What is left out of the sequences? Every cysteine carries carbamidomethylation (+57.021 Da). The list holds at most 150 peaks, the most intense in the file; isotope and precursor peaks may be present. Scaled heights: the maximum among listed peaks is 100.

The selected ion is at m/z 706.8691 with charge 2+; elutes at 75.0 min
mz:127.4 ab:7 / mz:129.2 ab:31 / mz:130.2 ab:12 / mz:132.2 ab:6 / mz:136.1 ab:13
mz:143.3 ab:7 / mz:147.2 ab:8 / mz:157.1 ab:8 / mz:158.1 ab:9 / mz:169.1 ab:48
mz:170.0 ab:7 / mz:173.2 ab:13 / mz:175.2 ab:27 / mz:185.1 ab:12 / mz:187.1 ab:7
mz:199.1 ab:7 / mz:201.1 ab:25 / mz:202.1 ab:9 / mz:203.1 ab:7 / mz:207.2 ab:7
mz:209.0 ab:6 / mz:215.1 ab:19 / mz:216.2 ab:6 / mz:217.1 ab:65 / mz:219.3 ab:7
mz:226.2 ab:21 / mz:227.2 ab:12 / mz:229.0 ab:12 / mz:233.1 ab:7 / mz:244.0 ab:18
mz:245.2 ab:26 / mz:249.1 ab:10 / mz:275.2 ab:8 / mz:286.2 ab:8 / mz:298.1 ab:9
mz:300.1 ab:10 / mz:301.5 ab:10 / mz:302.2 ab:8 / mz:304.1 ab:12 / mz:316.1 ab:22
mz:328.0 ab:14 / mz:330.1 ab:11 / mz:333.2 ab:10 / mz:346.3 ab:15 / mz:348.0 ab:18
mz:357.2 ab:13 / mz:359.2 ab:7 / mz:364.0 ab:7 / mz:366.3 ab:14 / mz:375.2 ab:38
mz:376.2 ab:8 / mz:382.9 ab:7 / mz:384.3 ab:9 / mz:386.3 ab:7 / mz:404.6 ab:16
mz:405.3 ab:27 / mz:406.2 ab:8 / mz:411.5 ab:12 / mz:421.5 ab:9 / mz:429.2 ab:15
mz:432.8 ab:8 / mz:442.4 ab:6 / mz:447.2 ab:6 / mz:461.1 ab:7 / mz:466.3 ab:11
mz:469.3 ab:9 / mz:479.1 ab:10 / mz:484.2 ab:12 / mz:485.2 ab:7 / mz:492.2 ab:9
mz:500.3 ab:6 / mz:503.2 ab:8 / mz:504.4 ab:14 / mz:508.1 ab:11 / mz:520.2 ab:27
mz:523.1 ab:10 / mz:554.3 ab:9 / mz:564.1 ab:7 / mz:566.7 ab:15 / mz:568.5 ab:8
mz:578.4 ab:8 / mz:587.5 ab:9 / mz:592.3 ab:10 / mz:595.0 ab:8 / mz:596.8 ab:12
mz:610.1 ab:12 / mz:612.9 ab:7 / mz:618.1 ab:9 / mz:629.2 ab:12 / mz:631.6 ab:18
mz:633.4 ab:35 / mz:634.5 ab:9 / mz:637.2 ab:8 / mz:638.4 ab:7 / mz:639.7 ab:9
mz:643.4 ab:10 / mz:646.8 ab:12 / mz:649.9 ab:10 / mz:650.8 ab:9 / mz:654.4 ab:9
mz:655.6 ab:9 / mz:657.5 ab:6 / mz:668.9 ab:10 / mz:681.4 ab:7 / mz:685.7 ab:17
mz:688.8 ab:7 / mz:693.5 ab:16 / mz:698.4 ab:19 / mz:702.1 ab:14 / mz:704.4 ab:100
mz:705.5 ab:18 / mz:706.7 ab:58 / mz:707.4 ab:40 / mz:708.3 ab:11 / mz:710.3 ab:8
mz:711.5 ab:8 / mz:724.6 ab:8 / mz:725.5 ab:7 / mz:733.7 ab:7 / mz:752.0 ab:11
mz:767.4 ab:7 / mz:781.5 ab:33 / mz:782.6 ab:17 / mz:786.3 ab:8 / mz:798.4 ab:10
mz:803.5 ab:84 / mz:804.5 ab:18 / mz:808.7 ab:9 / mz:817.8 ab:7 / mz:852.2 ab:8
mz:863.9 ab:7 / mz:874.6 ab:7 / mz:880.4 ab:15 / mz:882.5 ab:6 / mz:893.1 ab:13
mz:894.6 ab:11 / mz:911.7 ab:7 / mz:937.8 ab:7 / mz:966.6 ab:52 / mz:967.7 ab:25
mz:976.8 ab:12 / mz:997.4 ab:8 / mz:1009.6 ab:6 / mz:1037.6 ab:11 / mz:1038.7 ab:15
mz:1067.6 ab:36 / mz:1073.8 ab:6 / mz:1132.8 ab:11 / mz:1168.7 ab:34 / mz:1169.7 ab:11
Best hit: LMTTYVALDMVR, 99%
Modifications: none; Formula: C62H105N15O18S2; Theoretical neutral mass: 1411.7203 Da; Measured neutral mass: 1411.724 Da; Order not shown by the fragments: L1-M2, M10-V11
Fragment ions: 136.1: Y immonium; 158.1: y1-NH3+; 175.2: y1+; 217.1: a2+; 245.2: b2+; 346.3: b3+; 405.3: y3+; 406.2: y3+ M+1; 520.2: y4+; 592.3: b5-H2O+; 633.4: y5+; 634.5: y5+ M+1; 681.4: a6+; 704.4: y6+; 705.5: y6+ M+1; 803.5: y7+; 804.5: y7+ M+1; 966.6: y8+; 967.7: y8+ M+1; 1067.6: y9+; 1168.7: y10+; 1169.7: y10+ M+1

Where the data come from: Sample: Methylorubrum extorquens PA1. Sample conditions: strain: PA1; material: bacterial cells. Enzymatic digestion was performed using trypsin. Instrument = Orbitrap Fusion; fragmentation = HCD. The fragment scans are low resolution (about ±0.5 m/z).